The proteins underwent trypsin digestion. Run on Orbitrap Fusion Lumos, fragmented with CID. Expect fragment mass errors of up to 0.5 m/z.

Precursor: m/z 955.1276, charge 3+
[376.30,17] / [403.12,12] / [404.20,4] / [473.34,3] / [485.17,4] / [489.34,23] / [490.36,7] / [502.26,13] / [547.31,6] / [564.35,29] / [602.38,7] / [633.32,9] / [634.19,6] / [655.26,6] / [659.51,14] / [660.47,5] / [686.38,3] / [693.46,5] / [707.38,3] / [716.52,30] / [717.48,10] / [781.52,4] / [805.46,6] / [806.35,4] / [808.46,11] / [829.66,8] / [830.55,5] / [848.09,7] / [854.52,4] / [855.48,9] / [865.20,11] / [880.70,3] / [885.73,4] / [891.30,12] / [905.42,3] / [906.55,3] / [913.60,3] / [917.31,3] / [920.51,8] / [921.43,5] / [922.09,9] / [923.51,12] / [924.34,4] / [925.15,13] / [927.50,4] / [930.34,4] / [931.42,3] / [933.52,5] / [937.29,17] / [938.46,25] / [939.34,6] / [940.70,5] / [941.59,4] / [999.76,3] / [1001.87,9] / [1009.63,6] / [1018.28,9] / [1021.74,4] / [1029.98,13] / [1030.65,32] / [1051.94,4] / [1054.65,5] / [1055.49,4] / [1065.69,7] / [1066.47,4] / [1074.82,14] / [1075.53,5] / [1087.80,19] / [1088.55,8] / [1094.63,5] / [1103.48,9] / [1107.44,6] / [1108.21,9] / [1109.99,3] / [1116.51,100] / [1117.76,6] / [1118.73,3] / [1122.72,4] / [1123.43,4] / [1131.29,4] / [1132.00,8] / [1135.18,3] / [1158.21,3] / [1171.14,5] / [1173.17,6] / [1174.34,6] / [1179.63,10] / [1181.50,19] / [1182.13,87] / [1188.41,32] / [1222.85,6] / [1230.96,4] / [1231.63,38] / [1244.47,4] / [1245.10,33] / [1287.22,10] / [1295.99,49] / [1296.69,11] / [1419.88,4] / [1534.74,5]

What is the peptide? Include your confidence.
C[Carbamidomethyl]IEVMGDGC[Carbamidomethyl]LNNEHFEELGGILK[TMT6plex] - very high

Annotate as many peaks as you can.
376.30: y1
489.34: y2
602.38: y3
659.51: y4
716.52: y5
829.66: y6
865.20: y13++
1001.87: y15++
1029.98: y16++
1116.51: y18++
1181.50: y19++
1295.99: y21++
403.12: b3
502.26: b4
633.32: b5
805.46: b7
1018.28: b17++
1074.82: b18++
1188.41: b21++
940.70: y7-H2O
1087.80: y17++ or y8
404.20: b3 isotope
490.36: y2 isotope
660.47: y4 isotope
717.48: y5 isotope
830.55: y6 isotope